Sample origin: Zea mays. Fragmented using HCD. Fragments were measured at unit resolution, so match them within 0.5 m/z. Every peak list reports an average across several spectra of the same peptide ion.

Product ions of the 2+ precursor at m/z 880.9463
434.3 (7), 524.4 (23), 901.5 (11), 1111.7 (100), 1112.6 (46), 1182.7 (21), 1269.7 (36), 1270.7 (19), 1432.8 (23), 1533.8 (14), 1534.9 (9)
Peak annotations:
m/z 524.4: y4
m/z 901.5: y7
m/z 1111.7: y9
m/z 1182.7: y10
m/z 1269.7: y11
m/z 1432.8: y12
m/z 1533.8: y13
m/z 1112.6: y9 M+1
m/z 1270.7: y11 M+1
m/z 1534.9: y13 M+1
First choice: NLTYSAPLYVDVSYR
Confidence: 0.99
Lower-ranked matches: none found
Molecular formula: C81H121N19O25